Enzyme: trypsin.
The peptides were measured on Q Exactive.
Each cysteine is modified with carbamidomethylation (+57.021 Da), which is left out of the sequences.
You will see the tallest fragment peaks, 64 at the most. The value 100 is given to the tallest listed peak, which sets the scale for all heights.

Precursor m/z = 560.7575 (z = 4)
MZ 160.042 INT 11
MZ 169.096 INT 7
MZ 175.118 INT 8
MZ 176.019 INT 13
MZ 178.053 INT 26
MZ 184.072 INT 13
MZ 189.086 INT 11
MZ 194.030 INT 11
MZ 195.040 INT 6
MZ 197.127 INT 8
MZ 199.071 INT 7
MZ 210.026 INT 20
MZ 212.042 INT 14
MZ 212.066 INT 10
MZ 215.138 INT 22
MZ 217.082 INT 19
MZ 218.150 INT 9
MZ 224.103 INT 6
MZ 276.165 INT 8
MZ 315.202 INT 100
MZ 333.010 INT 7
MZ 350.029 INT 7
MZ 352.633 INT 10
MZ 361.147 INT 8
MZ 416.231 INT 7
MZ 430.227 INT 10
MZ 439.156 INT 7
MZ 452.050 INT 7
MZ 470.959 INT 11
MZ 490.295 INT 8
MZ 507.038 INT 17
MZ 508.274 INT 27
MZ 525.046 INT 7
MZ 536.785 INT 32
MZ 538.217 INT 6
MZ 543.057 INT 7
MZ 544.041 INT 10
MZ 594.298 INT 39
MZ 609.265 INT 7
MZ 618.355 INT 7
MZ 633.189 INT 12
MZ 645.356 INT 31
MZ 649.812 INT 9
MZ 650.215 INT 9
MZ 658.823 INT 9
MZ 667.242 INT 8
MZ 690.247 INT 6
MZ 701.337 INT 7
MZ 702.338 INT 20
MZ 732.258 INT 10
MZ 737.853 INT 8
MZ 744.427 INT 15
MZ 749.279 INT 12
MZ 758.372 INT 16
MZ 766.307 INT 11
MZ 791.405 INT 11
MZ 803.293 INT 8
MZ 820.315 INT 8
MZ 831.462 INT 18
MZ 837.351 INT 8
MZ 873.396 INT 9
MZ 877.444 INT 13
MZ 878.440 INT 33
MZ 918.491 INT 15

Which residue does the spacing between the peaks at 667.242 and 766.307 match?
Taking the difference yields 99.065, in agreement with valine (V), residue mass 99.068.

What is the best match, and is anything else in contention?
  NNGDHEVASEDGPSSVSKDPAK | almost certain

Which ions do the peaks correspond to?
mz,ion
218.150,y(2)
315.202,y(3)
430.227,y(4)
645.356,y(6)
744.427,y(7)
831.462,y(8)
416.231,y(8)++
918.491,y(9)
508.274,y(10)++
536.785,y(11)++
594.298,y(12)++
658.823,y(13)++
702.338,y(14)++
737.853,y(15)++
667.242,b(6)
766.307,b(7)
837.351,b(8)
649.812,y(13)-H2O++
212.066,b(2)-NH3
650.215,b(6)-NH3
749.279,b(7)-NH3
820.315,b(8)-NH3
169.096,internal PA
189.086,internal SE-CO
199.071,internal SE-H2O
217.082,internal SE
439.156,internal GDHE